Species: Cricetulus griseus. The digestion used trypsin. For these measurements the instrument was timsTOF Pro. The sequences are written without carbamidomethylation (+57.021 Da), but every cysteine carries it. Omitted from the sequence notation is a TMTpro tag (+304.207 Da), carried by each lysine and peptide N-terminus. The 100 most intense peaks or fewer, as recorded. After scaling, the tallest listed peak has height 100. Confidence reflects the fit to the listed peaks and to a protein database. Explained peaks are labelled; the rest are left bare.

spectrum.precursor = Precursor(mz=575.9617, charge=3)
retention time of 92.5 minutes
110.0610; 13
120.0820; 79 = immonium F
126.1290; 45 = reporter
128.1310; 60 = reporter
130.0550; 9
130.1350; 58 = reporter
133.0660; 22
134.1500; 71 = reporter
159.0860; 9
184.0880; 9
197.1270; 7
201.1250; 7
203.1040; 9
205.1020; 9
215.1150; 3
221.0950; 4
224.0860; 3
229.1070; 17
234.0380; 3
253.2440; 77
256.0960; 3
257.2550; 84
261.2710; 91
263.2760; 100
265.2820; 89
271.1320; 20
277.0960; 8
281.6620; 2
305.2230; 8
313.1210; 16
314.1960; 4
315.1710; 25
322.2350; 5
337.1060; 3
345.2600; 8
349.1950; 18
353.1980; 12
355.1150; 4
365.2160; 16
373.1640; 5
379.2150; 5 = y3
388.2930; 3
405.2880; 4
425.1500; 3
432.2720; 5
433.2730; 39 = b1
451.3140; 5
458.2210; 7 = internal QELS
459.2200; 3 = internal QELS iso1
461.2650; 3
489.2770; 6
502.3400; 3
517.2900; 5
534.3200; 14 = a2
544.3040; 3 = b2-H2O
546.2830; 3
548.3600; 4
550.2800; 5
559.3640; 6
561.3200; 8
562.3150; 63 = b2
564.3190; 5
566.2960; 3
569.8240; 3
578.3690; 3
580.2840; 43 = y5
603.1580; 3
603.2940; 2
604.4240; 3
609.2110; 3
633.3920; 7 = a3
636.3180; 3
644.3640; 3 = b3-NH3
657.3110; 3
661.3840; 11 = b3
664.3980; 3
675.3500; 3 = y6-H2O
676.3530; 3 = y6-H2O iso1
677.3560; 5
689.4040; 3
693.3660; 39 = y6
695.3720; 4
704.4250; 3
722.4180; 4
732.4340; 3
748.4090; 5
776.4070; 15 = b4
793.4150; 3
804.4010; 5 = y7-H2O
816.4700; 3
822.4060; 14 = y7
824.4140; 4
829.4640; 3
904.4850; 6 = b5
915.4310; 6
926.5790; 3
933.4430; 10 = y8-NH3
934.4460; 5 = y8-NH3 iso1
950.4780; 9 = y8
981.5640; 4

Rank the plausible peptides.
1. QEVDQELSNGFR | 0.99

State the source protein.
Torsin-1A-interacting protein 1 (Tor1aip1, A0A9J7G567), residues 470 to 481 (other genes whose proteins hold it: 1).

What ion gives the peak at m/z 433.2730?
m/z 433.2730: b1, the first residue (Q), charge 1+.

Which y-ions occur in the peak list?
y3, y5, y6, y7 and y8.